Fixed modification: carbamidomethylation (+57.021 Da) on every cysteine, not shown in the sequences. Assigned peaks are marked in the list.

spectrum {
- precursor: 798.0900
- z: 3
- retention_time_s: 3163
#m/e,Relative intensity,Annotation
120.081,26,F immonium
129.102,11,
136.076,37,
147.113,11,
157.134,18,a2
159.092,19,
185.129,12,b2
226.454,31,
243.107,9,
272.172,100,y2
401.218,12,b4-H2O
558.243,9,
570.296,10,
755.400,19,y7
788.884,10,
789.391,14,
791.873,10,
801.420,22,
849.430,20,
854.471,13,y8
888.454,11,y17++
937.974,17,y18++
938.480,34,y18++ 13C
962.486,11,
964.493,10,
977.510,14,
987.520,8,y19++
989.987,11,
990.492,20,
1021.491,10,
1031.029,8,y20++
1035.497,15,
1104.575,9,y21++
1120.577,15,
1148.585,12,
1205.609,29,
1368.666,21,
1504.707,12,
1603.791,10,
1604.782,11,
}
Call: AIFSVVGDDLGVDHIVPSALDPR
Reliability: high, 90%
PTMs: none | Formula: C107H170N28O34 | Intensity explained: 41% | Backbone bonds with an ion: 8 of 22 | Precursor neutral mass: 2391.248 Da | Specificity: one end was not made by the enzyme

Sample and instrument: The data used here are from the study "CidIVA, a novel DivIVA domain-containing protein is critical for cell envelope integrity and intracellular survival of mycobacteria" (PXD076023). Experimental condition: organism: Mycobacterium smegmatis; material: cell lysate immunoprecipitate; treatment: anti-FLAG pull-down; time: 12 h growth. Protein digestion was performed with trypsin. Spectra from orbitrap, fragmentation method HCD.